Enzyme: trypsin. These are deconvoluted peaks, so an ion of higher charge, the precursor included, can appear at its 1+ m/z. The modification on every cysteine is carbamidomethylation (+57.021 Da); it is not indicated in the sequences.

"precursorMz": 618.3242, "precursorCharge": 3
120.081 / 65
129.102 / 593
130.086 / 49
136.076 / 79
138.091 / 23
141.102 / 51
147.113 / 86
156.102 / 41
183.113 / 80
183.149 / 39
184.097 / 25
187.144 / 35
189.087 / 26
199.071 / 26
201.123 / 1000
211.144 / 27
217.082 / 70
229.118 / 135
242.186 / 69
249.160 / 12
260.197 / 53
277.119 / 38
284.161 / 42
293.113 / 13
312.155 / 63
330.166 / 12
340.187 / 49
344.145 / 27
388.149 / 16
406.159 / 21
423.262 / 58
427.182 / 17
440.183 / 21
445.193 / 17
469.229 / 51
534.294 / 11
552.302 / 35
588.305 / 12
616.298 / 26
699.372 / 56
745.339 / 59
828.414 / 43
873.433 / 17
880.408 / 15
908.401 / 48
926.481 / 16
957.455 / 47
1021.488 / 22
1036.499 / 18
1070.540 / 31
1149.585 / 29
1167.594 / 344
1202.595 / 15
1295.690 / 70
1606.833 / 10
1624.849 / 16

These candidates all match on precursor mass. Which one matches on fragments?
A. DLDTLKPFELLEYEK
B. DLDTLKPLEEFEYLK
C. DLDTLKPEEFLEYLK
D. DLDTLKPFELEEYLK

DLDTLKPLEEFEYLK, candidate B. Matched b and y ions by option: 8 for A, 14 for B, 11 for C and 11 for D.

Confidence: 99%
Fragment ions: 120.08 (immonium F) | 129.10 (y1-H2O) | 130.09 (y1-NH3) | 136.08 (immonium Y) | 147.11 (y1) | 183.15 (int PL-CO) | 189.09 (int DT-CO) | 199.07 (int DT-H2O) | 201.12 (a2) | 211.14 (int PL) | 217.08 (int DT) | 229.12 (b2) | 242.19 (y2-H2O) | 260.20 (y2) | 277.12 (int EF) | 293.11 (int EY) | 312.16 (int LDT-H2O) | 330.17 (int LDT) | 340.19 (int PLE) | 344.15 (b3) | 388.15 (int EEF-H2O) | 406.16 (int EEF) | 423.26 (y3) | 427.18 (b4-H2O) | 440.18 (int FEY) | 445.19 (b4) | 469.23 (int PLEE) | 534.29 (y4-H2O) | 552.30 (y4) | 616.30 (int PLEEF) | 699.37 (y5) | 745.34 (int PLEEFE) | 828.41 (y6) | 957.46 (y7) | 1070.54 (y8) | 1149.59 (y9-H2O) | 1167.59 (y9) | 1295.69 (y10) | 1606.83 (y13-H2O) | 1624.85 (y13)